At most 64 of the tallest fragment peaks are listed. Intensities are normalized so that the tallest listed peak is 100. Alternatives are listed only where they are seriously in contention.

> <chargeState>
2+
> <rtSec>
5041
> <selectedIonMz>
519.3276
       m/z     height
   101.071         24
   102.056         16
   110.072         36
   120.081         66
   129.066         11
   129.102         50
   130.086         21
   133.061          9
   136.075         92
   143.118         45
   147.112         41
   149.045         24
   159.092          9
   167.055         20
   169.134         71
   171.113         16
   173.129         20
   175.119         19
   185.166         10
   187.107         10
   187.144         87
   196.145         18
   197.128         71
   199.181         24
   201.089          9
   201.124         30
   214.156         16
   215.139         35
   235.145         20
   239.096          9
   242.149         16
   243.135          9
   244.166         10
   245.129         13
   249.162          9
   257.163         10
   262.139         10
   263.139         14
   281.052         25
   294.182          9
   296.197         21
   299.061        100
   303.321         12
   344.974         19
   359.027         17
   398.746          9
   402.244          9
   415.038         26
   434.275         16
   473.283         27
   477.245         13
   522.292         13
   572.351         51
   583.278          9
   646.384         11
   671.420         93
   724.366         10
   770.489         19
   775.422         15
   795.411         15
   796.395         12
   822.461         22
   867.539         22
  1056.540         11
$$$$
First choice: GIPVVVAINR - very strong, 99%
Modifications: none
Chemical formula: C47H84N14O12
Monoisotopic mass: 1036.6393 Da
Precursor error: +1.3 ppm
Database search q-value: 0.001
Precursor neutral mass: 1036.641 Da
Specificity: one end was not made by the enzyme
Residues the ladder does not order: G1-I2, I8-N9
Assigned peaks: y1 +R = 175.119; y3 +IN = 402.244; y4 +A = 473.283; y5 +V = 572.351; y6 +V = 671.420; y7 +V = 770.489; y8 +P = 867.539; y8(2+) = 434.275; b2 +GI = 171.113; a2 = 143.118

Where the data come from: The sample was digested using trypsin. Fragmentation by HCD.